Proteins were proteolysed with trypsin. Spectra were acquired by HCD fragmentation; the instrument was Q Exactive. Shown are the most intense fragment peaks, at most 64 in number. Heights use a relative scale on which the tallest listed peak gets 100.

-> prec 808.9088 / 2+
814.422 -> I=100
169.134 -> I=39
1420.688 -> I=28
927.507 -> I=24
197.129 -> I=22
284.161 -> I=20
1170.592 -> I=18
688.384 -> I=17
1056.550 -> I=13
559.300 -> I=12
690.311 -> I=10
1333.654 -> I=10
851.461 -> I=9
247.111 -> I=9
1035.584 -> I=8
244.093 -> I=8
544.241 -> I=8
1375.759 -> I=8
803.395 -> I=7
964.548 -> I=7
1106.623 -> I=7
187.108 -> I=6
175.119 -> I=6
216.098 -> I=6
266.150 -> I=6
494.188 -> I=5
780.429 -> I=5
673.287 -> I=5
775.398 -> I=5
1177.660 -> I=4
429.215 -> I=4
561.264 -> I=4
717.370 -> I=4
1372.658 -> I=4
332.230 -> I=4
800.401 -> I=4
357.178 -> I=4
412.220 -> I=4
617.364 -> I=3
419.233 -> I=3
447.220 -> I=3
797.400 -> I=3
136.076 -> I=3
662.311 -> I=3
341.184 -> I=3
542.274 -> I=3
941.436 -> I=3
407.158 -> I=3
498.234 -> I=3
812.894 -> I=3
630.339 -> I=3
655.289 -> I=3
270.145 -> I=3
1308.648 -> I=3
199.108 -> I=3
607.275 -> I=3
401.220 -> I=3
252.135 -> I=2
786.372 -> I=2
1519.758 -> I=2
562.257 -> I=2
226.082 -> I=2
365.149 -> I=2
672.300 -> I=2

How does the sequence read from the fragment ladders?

The precursor ion (m/z 808.9088, charge 2+) has a neutral mass of 1615.803 Da.

y series (read from the C-terminus; start 19.018, water plus a proton):
y1 175.119: +156.101 = R
y? 559.300: +384.181 = a stretch of undetermined residues
y? 630.339: +71.039 = A
y? 717.370: +87.031 = S
y? 814.422: +97.052 = P
y? 927.507: +113.085 = L/I
y? 1056.550: +129.043 = E
y? 1170.592: +114.042 = N
y? 1333.654: +163.062 = Y
y? 1420.688: +87.034 = S
y? 1519.758: +99.070 = V
Difference between MH+ and the last y ion: 97.05 = P

b ions: N-terminus first, starting mass one proton (1.007):
b2 197.129: +196.122 = a mass that would fit P + V
b3 284.161: +87.032 = S
b4 447.220: +163.059 = Y
b5 561.264: +114.044 = N
b6 690.311: +129.047 = E
b7 803.395: +113.084 = L/I

So far the sequence reads PVSYNELPSA[384.181 Da]R, with masses in place of the unread parts. Any L could be I.

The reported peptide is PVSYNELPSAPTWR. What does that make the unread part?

PTW weighs 384.180, for the gap of 384.181.
The whole peptide comes to 1615.799 Da, against 1615.803 measured.

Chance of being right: 99%
Identified fragments: {"136.076": "imm. Y", "169.134": "a2", "175.119": "y1", "187.108": "int(VS)", "197.129": "b2", "199.108": "int(PT)", "216.098": "int(NE-CO)", "226.082": "int(NE-H2O)", "244.093": "int(NE)", "252.135": "int(APT-H2O)", "266.150": "b3-H2O", "270.145": "int(APT)", "284.161": "b3", "357.178": "int(NEL)", "365.149": "int(SYN)", "407.158": "int(YNE)", "419.233": "a4", "429.215": "b4-H2O", "447.220": "b4", "494.188": "int(SYNE)", "542.274": "y4-NH3", "544.241": "b5-NH3", "559.300": "y4", "561.264": "b5", "630.339": "y5", "662.311": "a6", "672.300": "b6-H2O", "673.287": "b6-NH3", "690.311": "b6", "717.370": "y6", "775.398": "a7", "786.372": "b7-NH3", "797.400": "y7-NH3", "800.401": "prec-NH3++", "803.395": "b7", "814.422": "y7", "927.507": "y8", "1056.550": "y9", "1170.592": "y10", "1333.654": "y11", "1420.688": "y12", "1519.758": "y13"}